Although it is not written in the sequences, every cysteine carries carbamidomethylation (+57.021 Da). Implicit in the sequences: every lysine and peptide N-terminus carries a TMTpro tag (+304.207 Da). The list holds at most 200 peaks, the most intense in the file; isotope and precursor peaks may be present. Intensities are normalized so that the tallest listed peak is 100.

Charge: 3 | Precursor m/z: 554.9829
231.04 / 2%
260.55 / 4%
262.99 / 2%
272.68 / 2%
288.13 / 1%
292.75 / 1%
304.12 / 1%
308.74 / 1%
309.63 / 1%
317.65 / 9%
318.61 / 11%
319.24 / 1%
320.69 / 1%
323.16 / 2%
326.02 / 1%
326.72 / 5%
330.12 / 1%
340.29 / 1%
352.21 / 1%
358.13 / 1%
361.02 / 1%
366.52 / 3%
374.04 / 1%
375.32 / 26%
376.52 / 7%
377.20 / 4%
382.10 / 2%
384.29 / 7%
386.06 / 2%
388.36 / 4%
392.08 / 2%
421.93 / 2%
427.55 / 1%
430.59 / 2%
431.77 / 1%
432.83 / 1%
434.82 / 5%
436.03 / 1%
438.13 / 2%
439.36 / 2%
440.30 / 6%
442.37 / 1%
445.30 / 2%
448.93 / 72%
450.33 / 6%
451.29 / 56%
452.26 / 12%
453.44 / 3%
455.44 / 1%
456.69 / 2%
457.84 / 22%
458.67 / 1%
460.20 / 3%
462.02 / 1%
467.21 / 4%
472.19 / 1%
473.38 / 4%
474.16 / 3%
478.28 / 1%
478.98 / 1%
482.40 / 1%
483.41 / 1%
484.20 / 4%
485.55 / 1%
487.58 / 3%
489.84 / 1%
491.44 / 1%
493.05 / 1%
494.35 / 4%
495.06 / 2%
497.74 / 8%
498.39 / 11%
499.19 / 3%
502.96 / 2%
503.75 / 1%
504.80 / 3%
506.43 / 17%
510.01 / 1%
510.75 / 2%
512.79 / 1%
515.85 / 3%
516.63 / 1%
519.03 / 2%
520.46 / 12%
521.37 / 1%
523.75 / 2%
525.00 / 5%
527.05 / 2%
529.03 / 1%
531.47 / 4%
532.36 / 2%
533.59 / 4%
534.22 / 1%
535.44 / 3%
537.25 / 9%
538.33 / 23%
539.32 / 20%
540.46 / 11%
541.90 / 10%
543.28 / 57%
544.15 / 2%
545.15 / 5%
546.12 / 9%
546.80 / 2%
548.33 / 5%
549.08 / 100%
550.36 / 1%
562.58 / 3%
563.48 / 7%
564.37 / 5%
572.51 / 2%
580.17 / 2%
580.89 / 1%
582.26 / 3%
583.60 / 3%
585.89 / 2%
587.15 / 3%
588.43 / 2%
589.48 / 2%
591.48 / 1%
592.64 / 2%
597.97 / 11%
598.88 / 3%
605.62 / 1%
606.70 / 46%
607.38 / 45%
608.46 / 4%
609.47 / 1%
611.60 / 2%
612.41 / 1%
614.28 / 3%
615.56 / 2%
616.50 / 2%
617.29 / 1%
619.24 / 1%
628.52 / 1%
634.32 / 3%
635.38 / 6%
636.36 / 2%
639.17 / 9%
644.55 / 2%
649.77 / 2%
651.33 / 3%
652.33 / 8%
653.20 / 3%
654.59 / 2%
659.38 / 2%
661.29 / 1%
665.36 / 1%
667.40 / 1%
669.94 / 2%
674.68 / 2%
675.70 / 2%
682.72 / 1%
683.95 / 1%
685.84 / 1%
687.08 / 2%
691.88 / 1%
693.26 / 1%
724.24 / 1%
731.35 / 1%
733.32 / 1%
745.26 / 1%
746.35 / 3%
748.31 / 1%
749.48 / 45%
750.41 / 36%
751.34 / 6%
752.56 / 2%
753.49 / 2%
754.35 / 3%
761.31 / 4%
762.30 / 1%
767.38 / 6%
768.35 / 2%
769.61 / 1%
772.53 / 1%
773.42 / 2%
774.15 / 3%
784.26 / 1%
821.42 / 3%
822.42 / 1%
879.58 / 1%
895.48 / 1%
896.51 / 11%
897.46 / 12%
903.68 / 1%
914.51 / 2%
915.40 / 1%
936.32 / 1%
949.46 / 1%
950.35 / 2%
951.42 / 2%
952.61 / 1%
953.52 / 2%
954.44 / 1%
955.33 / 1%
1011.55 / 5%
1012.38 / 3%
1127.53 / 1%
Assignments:
- y1 +K, 451.29
- y2 +S, 538.33
- y3 +N, 652.33
- y4 +D, 767.38
- y4^2, 384.29
- y5 +F, 914.51
- y5^2, 457.84
- b4, 749.48
- b5 +F, 896.51
- b5^2, 448.93
- b6 +D, 1011.55
- b6^2, 506.43
- b8^2 +NS, 606.70
- y3-NH3, 635.38
- y5-NH3, 897.46
- b8-H2O^2, 597.97
- b4^2 or y4-H2O^2, 375.32
- b6-H2O^2 or b6-NH3^2, 497.74
- prec-H2O^3, 549.08
- y1 M+1, 452.26
- y3 M+1, 653.20
- y4 M+1, 768.35
- y5 M+1, 915.40
- b6 M+1, 1012.38
Putative peptide: SFPLFDNSK
Certainty: 0.99
Lower-ranked matches: none close
Formula: C65[13C]14H121N13[15N]4O21
Calculated mass: 1661.9274 Da
Error: -0.3 ppm
Cleavages seen: 5 of 8
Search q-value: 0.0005
Species: Homo sapiens

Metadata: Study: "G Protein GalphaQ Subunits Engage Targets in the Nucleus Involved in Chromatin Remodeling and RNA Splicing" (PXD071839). The sample material stems from Homo sapiens. Recorded for this sample: strain: HEK293A; material: cells; extract: streptavidin pulldown of biotinylated proteins; multiplexed conditions: Galphaq(Q209L)-TurboID, Galphaq(wild type)-TurboID, TurboID-CaaX control. Proteolytic enzyme: trypsin. Spectra were acquired by CID fragmentation; the instrument was Orbitrap Fusion. Fragment m/z values are accurate only to about 0.5.